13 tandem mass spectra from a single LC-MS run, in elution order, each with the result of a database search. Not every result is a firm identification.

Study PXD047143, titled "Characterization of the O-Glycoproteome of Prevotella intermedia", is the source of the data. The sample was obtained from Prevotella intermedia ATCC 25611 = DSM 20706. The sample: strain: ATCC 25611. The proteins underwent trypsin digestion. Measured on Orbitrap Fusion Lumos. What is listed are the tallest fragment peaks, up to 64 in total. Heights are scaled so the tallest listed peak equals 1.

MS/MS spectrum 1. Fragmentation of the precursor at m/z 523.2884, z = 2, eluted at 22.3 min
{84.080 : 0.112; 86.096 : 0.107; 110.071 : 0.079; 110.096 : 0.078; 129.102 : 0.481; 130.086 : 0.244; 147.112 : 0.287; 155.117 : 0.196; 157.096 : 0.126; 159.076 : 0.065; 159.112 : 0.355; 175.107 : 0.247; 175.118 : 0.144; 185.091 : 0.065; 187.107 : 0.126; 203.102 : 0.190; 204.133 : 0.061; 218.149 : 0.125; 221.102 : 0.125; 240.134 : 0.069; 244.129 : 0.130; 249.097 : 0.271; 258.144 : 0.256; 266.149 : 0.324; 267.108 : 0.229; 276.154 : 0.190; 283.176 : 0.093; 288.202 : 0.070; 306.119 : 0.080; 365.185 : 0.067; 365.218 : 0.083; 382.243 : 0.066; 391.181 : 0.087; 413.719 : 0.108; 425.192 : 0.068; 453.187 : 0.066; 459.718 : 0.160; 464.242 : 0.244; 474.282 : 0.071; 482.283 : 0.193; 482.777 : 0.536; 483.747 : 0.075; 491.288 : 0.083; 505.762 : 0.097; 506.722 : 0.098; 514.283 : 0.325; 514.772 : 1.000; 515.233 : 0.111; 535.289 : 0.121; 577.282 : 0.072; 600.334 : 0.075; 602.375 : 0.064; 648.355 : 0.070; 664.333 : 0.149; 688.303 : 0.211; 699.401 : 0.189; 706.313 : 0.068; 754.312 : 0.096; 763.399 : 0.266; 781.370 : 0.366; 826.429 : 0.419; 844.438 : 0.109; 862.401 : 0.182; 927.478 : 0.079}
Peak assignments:
147.112: y1 +K
218.149: y2 +A
365.185: y3 +M[+15.9949]
535.289: y5 +GI
664.333: y6 +E
763.399: y7 +V
283.176: b2 +[+26.0157]-QK
382.243: b3 +V
129.102: y1-H2O
130.086: y1-NH3
600.334: y6-CH4SO
699.401: y7-CH4SO
266.149: b2-NH3
365.218: b3-NH3
491.288: p-CH4SO^2
514.283: p-H2O^2
514.772: p-NH3^2
84.080: K-NH3 immonium
86.096: L/I immonium
Candidates, best first:
#1 [+26.0157]-QKVEGIM[+15.9949]AK (confidence 0.80)
Measured neutral mass: 1044.562 Da

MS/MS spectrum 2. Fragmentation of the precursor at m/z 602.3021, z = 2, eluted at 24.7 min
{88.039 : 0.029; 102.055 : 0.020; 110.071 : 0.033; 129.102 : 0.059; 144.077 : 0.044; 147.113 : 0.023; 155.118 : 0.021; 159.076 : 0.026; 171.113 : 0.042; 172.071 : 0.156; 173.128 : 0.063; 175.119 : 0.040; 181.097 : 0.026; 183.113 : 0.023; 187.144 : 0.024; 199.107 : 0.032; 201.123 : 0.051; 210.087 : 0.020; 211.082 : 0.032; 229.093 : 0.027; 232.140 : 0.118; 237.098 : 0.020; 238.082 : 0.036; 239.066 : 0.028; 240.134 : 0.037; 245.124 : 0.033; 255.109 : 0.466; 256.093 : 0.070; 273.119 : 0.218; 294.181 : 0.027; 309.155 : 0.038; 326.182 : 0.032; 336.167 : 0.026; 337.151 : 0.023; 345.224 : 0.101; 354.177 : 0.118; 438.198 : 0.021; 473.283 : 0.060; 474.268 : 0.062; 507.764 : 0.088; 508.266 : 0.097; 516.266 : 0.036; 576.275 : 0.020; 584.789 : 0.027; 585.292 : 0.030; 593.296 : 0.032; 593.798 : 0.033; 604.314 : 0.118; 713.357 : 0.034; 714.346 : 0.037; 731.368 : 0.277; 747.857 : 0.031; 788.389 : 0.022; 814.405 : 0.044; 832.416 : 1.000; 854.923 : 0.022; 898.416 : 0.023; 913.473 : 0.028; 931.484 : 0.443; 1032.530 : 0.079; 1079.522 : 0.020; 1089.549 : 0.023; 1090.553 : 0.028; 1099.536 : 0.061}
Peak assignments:
175.119: y1 +R
232.140: y2 +G
345.224: y3 +L
474.268: y4 +Q[+0.9840]
731.368: y6 +QE
832.416: y7 +T
931.484: y8 +V
1032.530: y9 +T
1089.549: y10 +G
172.071: b2 +NG
273.119: b3 +T
585.292: y5-H2O
713.357: y6-H2O
714.346: y6-NH3
814.405: y7-H2O
913.473: y8-H2O
507.764: y9-H2O^2
255.109: b3-H2O
256.093: b3-NH3
354.177: b4-H2O
144.077: a2
245.124: a3
593.296: p-H2O^2
159.076: GT internal
171.113: LG internal
173.128: TV-CO internal
183.113: TV-H2O internal
201.123: TV internal
102.055: E immonium
508.266: y9-H2O^2+i
593.798: p-H2O^2+i
1090.553: y10+i
Candidates, best first:
#1 NGTVTQEQ[+0.9840]LGR (confidence 0.70)
#2 NGTVTQ[+0.9840]EQLGR (confidence 0.30)
Localization is not certain.
Protein: RagB/SusD family nutrient uptake outer membrane protein (CUB97_06185, A0A2M8M9H4)
Measured neutral mass: 1202.590 Da

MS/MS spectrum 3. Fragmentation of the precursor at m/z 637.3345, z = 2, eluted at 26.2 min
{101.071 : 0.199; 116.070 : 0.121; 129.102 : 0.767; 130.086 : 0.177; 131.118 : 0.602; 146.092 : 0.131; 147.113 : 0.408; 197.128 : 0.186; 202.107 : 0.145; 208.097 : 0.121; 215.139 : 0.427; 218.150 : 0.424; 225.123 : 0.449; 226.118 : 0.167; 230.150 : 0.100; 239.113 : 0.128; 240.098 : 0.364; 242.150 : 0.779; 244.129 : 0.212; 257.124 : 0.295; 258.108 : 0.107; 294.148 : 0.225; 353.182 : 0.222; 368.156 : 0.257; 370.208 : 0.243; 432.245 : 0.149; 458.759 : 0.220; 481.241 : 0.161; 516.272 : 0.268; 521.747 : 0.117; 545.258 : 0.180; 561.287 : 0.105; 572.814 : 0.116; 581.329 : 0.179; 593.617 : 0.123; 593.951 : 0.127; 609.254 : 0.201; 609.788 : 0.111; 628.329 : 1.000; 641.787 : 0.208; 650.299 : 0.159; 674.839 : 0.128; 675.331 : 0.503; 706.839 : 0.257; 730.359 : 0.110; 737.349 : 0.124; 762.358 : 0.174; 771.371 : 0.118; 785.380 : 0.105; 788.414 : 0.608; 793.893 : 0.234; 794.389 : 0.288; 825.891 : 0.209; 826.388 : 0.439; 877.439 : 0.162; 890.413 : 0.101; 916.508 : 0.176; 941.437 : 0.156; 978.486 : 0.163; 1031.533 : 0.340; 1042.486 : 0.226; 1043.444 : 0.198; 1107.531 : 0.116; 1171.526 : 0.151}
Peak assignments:
147.113: y1 +K
218.150: y2 +A
432.245: y4 +AE[+14.0157]
561.287: y5 +E
675.331: y6 +N
788.414: y7 +L
916.508: y8 +K
458.759: y8^2
1031.533: y9 +D
516.272: y9^2
572.814: y10^2 +L
129.102: y1-H2O
130.086: y1-NH3
225.123: b2-H2O
581.329: b5-H2O
215.139: a2
628.329: p-H2O^2
Candidates, best first:
#1 ELDKLNEAE[+14.0157]AK (confidence 0.85)
Theoretical neutral mass: 1272.6561 Da
Mass error: -1.3 ppm
Share of listed intensity explained: 40%
Bonds covered: 9 of 10
Protein: NADH-quinone oxidoreductase subunit B (nuoB, A0A0H5BMP9)
Measured neutral mass: 1272.654 Da
Residues whose order the peaks leave open: A8-E9

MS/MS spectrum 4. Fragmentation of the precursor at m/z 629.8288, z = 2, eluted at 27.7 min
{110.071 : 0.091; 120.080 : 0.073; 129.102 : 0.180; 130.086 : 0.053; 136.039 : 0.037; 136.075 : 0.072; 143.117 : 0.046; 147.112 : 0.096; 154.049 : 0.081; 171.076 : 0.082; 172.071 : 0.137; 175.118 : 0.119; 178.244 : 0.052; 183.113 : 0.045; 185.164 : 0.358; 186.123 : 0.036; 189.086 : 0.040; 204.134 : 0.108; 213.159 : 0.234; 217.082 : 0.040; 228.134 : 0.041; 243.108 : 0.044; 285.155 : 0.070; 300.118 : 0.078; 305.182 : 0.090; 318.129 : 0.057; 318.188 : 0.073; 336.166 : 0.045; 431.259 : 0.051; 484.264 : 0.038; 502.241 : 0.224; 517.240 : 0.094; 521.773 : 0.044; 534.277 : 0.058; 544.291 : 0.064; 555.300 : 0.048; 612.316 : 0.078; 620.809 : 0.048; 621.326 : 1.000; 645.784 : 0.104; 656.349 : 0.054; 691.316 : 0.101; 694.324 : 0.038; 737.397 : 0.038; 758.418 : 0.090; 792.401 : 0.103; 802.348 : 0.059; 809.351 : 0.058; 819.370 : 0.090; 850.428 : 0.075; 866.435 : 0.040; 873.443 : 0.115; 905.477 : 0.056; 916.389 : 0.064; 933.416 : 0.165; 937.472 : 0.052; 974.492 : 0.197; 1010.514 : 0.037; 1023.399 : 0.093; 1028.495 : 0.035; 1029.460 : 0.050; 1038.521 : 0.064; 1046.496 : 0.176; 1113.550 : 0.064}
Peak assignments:
147.112: y1 +K
204.134: y2 +G
691.316: y6
819.370: y7 +Q
933.416: y8 +N
1046.496: y9 +L
213.159: b2 +LV
129.102: y1-H2O
130.086: y1-NH3
186.123: y2-H2O
502.241: y4-H2O
802.348: y7-NH3
916.389: y8-NH3
185.164: a2
172.071: GN internal
228.134: LN internal
243.108: NQ internal
Candidates, best first:
#1 LVLNQGNW[+15.9949]NGK (confidence 0.70)
Measured neutral mass: 1257.643 Da

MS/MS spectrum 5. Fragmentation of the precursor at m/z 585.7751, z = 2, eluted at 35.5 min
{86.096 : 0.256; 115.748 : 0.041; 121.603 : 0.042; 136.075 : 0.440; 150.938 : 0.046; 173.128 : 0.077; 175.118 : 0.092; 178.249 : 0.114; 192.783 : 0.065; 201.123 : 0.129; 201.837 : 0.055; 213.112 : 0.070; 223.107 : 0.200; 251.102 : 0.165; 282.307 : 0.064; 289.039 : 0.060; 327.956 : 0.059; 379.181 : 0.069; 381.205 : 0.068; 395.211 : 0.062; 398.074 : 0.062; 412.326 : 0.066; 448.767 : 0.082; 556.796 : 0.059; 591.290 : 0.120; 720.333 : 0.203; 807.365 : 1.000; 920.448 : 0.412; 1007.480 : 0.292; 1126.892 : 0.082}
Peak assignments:
175.118: y1 +R
591.290: y4 +C[+57.0215]LE[+14.0157]
720.333: y5 +E
807.365: y6 +S
920.448: y7 +I
1007.480: y8 +S
251.102: b2 +YS
223.107: a2
173.128: SI-CO internal
201.123: SI internal
86.096: L/I immonium
136.075: Y immonium
Candidates, best first:
#1 YSISEC[+57.0215]LE[+14.0157]R (confidence 0.85)
Theoretical neutral mass: 1169.5387 Da
Mass error: -2.6 ppm
Share of listed intensity explained: 74%
Bonds covered: 6 of 8
Protein: DNA-directed RNA polymerase (rpoB, K4LMZ7)
Measured neutral mass: 1169.536 Da
Residues whose order the peaks leave open: C6-E8

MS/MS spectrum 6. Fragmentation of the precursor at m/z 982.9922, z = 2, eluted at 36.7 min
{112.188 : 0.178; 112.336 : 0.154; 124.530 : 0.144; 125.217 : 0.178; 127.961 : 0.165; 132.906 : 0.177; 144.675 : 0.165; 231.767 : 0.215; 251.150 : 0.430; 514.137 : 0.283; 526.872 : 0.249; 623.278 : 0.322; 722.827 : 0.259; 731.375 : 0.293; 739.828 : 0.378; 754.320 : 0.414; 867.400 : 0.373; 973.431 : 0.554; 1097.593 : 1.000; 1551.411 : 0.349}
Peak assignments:
1097.593: y10
251.150: b2 +LH
623.278: b5 +DQE
754.320: b6 +M
867.400: b7 +L
Candidates, best first:
#1 LHDQEMLPAIDQQNLAK with an M+1 precursor (confidence 0.80)
Measured neutral mass: 1963.970 Da (M+1 peak)

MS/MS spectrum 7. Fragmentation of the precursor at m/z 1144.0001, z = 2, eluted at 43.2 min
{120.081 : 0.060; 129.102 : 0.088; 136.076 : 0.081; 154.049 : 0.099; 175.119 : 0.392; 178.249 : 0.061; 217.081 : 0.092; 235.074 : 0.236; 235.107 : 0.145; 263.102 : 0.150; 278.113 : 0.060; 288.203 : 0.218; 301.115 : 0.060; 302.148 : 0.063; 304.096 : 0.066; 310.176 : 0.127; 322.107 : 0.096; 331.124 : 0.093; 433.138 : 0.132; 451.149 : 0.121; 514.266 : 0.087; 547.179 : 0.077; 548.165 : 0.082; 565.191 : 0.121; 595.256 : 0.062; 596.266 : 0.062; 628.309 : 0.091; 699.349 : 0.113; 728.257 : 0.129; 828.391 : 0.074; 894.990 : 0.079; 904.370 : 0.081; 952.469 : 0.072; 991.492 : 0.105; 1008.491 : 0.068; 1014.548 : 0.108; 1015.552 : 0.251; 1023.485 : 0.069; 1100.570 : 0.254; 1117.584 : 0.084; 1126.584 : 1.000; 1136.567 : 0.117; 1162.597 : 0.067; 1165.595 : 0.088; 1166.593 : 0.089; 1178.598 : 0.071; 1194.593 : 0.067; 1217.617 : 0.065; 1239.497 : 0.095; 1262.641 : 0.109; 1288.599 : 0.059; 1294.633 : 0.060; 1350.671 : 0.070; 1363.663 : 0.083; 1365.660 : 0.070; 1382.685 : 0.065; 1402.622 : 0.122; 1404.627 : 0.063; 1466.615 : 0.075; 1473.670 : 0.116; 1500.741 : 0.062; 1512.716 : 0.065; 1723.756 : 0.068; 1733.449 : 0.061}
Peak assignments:
310.176: y2 +YK
514.266: y4 +GF
628.309: y5 +N
699.349: y6 +A
828.391: y7 +E
263.102: b2 +DF
129.102: y1-H2O
595.256: y10-H2O^2
235.107: a2
120.081: F immonium
136.076: Y immonium
Candidates, best first:
#1 DFSTDGGVANIM[+15.9949]MTEANGFYK with an M+3 precursor (confidence 0.50)
#2 DFSTDGGVANIMM[+15.9949]TEANGFYK with an M+3 precursor (confidence 0.40)
Localization is not certain.
Protein: DUF5115 domain-containing protein (D2S45_06690, A0A424Z879)
Measured neutral mass: 2285.986 Da (M+3 peak)

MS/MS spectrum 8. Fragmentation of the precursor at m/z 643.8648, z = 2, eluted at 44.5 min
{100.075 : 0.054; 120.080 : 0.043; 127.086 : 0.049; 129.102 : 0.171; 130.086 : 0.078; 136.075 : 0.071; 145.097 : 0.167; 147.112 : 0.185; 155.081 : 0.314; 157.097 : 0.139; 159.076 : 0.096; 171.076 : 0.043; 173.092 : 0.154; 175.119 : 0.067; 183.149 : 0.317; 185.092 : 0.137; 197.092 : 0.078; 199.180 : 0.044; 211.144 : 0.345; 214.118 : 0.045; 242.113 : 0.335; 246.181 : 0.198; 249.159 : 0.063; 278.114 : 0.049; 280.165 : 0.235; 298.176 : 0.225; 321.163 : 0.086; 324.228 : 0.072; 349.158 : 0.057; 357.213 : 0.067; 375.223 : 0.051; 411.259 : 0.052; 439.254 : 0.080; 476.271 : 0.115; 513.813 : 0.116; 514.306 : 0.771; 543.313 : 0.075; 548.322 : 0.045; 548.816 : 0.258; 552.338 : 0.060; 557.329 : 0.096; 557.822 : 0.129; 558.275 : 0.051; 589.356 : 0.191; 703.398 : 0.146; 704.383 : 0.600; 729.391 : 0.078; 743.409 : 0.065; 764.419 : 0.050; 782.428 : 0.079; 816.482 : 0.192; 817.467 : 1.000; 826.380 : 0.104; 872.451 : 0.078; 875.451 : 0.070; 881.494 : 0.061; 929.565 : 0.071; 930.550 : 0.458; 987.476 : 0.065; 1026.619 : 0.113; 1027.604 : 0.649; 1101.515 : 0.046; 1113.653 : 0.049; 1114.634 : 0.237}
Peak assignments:
147.112: y1 +K
246.181: y2 +V
375.223: y3 +Q[+0.9840]
476.271: y4 +T
589.356: y5 +L
704.383: y6 +D
817.467: y7 +I
930.550: y8 +L
1027.604: y9 +P
514.306: y9^2
1114.634: y10 +S
557.822: y10^2
173.092: b2 +AT
129.102: y1-H2O
130.086: y1-NH3
357.213: y3-H2O
548.816: y10-H2O^2
155.081: b2-H2O
242.113: b3-H2O
145.097: a2
157.097: SP-CO internal
183.149: PL-CO internal
185.092: SP internal
211.144: PL internal
280.165: SPL-H2O internal
298.176: SPL internal
324.228: PLI internal
411.259: SPLI internal
439.254: PLID internal
552.338: PLIDL internal
Candidates, best first:
#1 ATSPLIDLTQ[+0.9840]VK (confidence 0.99)
Theoretical neutral mass: 1285.7129 Da
Mass error: +1.6 ppm
Share of listed intensity explained: 76%
Bonds covered: 10 of 11
Measured neutral mass: 1285.715 Da
Residues whose order the peaks leave open: A1-T2

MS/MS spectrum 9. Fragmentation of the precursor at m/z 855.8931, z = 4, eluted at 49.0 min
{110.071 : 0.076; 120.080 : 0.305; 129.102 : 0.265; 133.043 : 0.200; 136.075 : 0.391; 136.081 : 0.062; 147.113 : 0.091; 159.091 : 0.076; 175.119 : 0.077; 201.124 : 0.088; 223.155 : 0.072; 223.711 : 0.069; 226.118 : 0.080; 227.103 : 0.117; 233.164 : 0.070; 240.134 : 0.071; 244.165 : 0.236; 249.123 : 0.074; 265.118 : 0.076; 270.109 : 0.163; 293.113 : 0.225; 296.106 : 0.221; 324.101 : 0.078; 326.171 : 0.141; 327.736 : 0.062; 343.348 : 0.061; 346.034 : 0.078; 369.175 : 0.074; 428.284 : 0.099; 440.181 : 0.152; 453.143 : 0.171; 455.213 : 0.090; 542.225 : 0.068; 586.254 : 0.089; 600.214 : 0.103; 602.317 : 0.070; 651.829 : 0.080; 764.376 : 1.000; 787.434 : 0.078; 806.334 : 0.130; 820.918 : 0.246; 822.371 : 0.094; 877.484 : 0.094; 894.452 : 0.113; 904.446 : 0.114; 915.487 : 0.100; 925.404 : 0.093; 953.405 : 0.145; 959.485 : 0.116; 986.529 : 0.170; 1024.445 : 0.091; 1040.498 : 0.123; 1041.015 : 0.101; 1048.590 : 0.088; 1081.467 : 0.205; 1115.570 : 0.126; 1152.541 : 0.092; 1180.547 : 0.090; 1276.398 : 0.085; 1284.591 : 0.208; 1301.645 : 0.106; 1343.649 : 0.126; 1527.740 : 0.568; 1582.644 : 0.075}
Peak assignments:
147.113: y1 +K
244.165: y2 +P
602.317: y5 +DDK
787.434: y7 +GK
915.487: y8 +Q
986.529: y9 +A
1115.570: y10 +E
1301.645: y11 +W
1527.740: y13 +PE
764.376: y13^2
820.918: y14^2 +I
894.452: y15^2 +F
1040.498: y17^2 +YE
586.254: b5
806.334: b7 +YG
953.405: b8 +F
1024.445: b9 +A
1081.467: b10 +G
1180.547: b11 +V
129.102: y1-H2O
1152.541: a11
227.103: PE internal
265.118: EY-CO internal
293.113: EY internal
296.106: C[+57.0215]Y-CO internal
324.101: C[+57.0215]Y internal
326.171: PEV internal
440.181: YEF internal
453.143: C[+57.0215]YE internal
455.213: PEVE internal
542.225: PEWE internal
600.214: C[+57.0215]YEF internal
120.080: F immonium
133.043: C(cam) immonium
136.075: Y immonium
159.091: W immonium
Candidates, best first:
#1 MPEVEYGFAGVC[+57.0215]YEFIPEWEAQGKDDKPK with an M+1 precursor (confidence 0.99)
Theoretical neutral mass: 3418.5526 Da
Share of listed intensity explained: 72%
Bonds covered: 18 of 28
Protein: Probable endolytic peptidoglycan transglycosylase RlpA (rlpA, A0A0S3UIW7)
Measured neutral mass: 3419.543 Da (M+1 peak)
Residues whose order the peaks leave open: M1-E5, Y6-G7, Y13-E14, P17-E18, G23-K24, D25-K27

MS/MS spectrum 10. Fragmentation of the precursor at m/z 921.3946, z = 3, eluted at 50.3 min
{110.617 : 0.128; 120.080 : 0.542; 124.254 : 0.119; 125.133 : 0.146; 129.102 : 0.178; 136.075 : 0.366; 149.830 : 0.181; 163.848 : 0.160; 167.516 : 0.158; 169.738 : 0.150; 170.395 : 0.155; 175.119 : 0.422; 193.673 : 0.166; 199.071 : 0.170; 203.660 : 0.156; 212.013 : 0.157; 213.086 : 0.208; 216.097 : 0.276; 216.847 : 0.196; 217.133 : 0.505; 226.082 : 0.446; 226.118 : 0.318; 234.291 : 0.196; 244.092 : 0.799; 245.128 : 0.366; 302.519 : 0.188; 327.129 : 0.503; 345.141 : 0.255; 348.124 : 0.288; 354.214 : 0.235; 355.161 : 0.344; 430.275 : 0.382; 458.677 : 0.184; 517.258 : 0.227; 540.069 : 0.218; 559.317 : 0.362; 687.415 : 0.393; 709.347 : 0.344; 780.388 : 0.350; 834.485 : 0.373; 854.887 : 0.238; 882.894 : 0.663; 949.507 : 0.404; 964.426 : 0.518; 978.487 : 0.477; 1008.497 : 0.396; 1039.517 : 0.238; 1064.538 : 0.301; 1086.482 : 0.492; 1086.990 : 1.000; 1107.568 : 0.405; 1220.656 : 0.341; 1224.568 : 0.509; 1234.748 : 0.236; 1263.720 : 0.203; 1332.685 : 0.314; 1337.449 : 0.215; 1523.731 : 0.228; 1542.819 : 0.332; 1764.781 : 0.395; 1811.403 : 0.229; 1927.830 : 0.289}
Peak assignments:
175.119: y1 +R
430.275: y4 +ALA
559.317: y5 +E
687.415: y6 +K
834.485: y7 +F
949.507: y8 +D
1064.538: y9 +D
1224.568: y10 +C[+57.0215]
1764.781: y16
882.894: y16^2
1927.830: y17 +Y
964.426: y17^2
1086.482: y19^2 +PF
244.092: b2 +NE
345.141: b3 +T
226.082: b2-H2O
327.129: b3-H2O
216.097: a2
213.086: DP internal
217.133: PF-CO internal
245.128: PF internal
348.124: TMD internal
120.080: F immonium
136.075: Y immonium
1086.990: y19^2+i
Candidates, best first:
#1 NETMDPFYGTGN[-17.0265]DIC[+57.0215]DDFKEALAR (confidence 0.70)
Measured neutral mass: 2761.162 Da

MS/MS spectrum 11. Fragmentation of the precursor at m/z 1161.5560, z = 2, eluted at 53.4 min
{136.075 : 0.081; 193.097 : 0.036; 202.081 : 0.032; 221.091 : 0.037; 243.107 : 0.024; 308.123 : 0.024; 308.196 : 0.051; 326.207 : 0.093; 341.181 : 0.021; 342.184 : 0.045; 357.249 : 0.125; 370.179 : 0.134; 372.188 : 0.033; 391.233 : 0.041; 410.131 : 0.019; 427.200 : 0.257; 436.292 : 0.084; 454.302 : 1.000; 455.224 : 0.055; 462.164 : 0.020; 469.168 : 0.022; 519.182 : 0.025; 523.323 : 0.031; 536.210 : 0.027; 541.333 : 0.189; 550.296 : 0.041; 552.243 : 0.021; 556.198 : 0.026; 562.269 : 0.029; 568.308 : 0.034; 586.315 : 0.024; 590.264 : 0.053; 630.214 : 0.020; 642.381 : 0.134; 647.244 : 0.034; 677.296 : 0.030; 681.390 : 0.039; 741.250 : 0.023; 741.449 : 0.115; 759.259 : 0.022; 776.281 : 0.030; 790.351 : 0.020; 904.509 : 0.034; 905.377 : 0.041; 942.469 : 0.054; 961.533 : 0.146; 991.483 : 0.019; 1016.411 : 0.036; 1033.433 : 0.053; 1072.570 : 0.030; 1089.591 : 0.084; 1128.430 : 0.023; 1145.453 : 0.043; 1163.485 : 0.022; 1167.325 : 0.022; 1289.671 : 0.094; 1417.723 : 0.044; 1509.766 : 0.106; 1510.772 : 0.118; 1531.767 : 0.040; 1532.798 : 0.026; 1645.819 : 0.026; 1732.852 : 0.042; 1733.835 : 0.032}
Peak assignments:
357.249: y3 +PLK
454.302: y4 +P
541.333: y5 +S
642.381: y6 +T
741.449: y7 +V
904.509: y8 +Y
961.533: y9 +G
1089.591: y10 +Q
1289.671: y12 +EA
1417.723: y13 +Q
1531.767: y14 +N
1645.819: y15 +N
1732.852: y16 +S
370.179: b3 +C[+39.9949]LI
427.200: b4 +G
590.264: b5 +Y
677.296: b6 +S
905.377: b8 +NN
1033.433: b9 +Q
436.292: y4-H2O
523.323: y5-H2O
1072.570: y10-NH3
1016.411: b9-NH3
1145.453: b10-NH3
342.184: a3
562.269: a5
193.097: GY-CO internal
202.081: SN internal
221.091: GY internal
243.107: NQ internal
308.123: GYS internal
308.196: PPL internal
136.075: Y immonium
Candidates, best first:
#1 C[+39.9949]LIGYSNNQEAQGYVTSPPLK (confidence 0.70)
Measured neutral mass: 2321.097 Da

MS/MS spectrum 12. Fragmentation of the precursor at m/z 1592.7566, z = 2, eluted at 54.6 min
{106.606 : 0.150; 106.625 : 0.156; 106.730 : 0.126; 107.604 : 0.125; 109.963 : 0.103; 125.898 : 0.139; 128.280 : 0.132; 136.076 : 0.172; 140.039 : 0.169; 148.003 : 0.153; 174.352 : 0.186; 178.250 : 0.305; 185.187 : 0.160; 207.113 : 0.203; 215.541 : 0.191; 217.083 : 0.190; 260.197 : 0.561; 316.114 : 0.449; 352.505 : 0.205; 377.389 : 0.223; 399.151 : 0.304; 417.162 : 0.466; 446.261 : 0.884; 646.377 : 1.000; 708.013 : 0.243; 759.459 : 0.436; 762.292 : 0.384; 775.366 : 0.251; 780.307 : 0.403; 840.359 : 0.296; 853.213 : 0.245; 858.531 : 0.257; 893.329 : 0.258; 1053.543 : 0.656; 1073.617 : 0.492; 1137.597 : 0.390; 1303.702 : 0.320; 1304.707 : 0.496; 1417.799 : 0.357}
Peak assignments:
260.197: y2 +LK
446.261: y4 +AD
646.377: y6 +SI
759.459: y7 +I
858.531: y8 +V
1073.617: y10 +TN
1303.702: y12 +TE
780.307: b7
762.292: b7-H2O
207.113: a2
217.083: TD internal
316.114: DEA internal
417.162: AETD internal
136.076: Y immonium
1304.707: y12+i
Candidates, best first:
#1 YAETDEAM[+15.9949]PAPYGNNKLTETNVISIADLK (confidence 0.85)
Theoretical neutral mass: 3183.5282 Da
Mass error: -9.3 ppm
Share of listed intensity explained: 55%
Bonds covered: 8 of 28
Measured neutral mass: 3183.499 Da
Residues whose order the peaks leave open: Y1-A7, M8-L17, T18-E19, T20-N21, S24-I25, A26-D27, L28-K29

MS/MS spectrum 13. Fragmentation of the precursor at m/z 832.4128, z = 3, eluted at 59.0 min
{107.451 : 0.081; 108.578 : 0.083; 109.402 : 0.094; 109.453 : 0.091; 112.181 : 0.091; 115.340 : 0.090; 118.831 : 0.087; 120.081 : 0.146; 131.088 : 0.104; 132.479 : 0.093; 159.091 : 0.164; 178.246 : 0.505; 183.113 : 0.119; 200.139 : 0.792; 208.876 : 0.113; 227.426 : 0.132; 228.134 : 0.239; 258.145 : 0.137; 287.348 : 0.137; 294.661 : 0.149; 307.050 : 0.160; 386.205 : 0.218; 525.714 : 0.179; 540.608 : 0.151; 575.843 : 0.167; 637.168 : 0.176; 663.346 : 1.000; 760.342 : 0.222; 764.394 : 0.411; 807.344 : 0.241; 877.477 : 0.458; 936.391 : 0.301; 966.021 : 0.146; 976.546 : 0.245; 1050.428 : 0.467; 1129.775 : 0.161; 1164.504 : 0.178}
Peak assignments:
663.346: y5
764.394: y6 +T
877.477: y7 +L
976.546: y8 +V
228.134: b2 +NI
807.344: b7
936.391: b8 +E
1050.428: b9 +N
258.145: y2-NH3
386.205: y3-NH3
200.139: a2
Candidates, best first:
#1 NIPTEDLENLENLVLTPYQQK with an aluminium ion in place of three protons (+23.958 Da) (unlocalised) (confidence 0.40)
Measured neutral mass: 2494.217 Da